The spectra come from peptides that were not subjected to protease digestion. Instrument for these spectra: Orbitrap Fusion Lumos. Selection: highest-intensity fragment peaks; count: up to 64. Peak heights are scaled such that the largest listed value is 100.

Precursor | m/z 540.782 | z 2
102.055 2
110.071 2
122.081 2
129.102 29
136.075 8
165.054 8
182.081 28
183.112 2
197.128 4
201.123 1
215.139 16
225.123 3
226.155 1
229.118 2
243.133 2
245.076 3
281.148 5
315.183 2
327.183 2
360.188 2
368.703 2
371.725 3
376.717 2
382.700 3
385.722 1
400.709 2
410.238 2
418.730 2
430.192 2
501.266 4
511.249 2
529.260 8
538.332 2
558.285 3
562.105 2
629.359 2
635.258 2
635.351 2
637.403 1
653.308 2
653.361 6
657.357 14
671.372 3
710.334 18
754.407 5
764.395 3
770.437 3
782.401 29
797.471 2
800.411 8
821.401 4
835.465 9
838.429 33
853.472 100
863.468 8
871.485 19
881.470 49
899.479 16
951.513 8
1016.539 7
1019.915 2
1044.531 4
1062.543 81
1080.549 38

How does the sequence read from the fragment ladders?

Precursor m/z 540.782 at 2+ works out to 1079.549 Da neutral mass.

y ladder as read from the C-terminus, with water plus a proton (19.018) as the base:
y1 182.081: +163.063 = Y
y2 281.148: +99.067 = V
y? 653.308: +372.160 = a mass that would fit W + W
y? 710.334: +57.026 = G
y? 838.429: +128.095 = K
y? 951.513: +113.084 = L/I
Remainder from the last y ion to MH+: 129.04 = E

b ladder from the N-terminus, baseline proton = 1.007:
b2 243.133: +242.126 = a gap consistent with E + L/I, or K + N
b? 671.372: +428.239 = an unread stretch
b? 800.411: +129.039 = E
b? 899.479: +99.068 = V
Last b -> MH+ - H2O (whole peptide): 163.07 = Y

The complement of y 653.308 lies 243.12 from b 671.372: a gap consistent with D + K, or G + W, or R + S

Putting the steps together: ELKG[243.12 Da]EVY. This is not a full sequence. L is written for L/I.

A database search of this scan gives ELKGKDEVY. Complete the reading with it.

243.12: KD, 243.122 by calculation
The whole peptide comes to 1079.550 Da, against 1079.549 measured.

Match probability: 0.99
Peaks accounted for:
102.055: a1
136.075: imm(Y)
182.081: y1
215.139: a2
225.123: b2-H2O
243.133: b2
281.148: y2
327.183: b6-H2O^2
400.709: b7^2
410.238: b4-H2O
430.192: internal-GKDE
538.332: b5-H2O
653.308: y5
653.361: b6-H2O
671.372: b6
710.334: y6
782.401: b7-H2O
800.411: b7
821.401: y7-NH3
838.429: y7
871.485: a8
881.470: b8-H2O
899.479: b8
951.513: y8
1080.549: p